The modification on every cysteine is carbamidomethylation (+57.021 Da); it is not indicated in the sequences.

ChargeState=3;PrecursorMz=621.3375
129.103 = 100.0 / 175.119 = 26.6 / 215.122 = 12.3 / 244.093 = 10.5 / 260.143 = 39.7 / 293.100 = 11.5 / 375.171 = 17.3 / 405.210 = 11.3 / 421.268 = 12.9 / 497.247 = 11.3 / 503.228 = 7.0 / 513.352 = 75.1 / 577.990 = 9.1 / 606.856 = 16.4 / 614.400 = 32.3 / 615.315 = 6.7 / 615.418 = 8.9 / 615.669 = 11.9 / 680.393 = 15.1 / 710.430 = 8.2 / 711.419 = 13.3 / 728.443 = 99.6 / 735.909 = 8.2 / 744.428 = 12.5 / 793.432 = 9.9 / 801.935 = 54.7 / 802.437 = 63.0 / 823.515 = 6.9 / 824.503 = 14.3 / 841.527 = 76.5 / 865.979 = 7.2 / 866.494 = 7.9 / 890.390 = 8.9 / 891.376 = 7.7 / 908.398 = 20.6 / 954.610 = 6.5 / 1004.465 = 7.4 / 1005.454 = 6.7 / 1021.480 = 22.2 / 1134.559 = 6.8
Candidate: MKDQFGNSIINTPLKR (0.99)
Theoretical neutral mass: 1860.9880 Da | Mass error: +1.4 ppm | Source protein: Sentrin-specific protease 6 (SENP6, Q9GZR1) | Species: Homo sapiens | Measured neutral mass: 1860.991 Da | Order not shown by the fragments: G6-S8, P13-K15
What each peak is: 728.443 y6+ | 841.527 y7+ | 513.352 y4+ | 802.437 y14++ 13C | 801.935 y14++ | 260.143 b2+ | 614.400 y5+ | 175.119 y1+ | 1021.480 b9+ | 908.398 b8+ | 375.171 b3+ | 606.856 y11++ | 680.393 y12++ | 824.503 y7-NH3+ | 711.419 y6-NH3+ | 421.268 y7++ | 744.428 y13++ | 615.669 prec-NH3+++ | 244.093 int DQ | 890.390 b8-H2O+ | 735.909 y13-NH3++ | 710.430 y6-H2O+ | 891.376 b8-NH3+ | 865.979 y15++ | 503.228 b4+ | 823.515 y7-H2O+ | 1134.559 b10+ | 954.610 y8+

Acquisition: Sample source (organism): Homo sapiens. Proteins were proteolysed with trypsin. Dissociation method: HCD.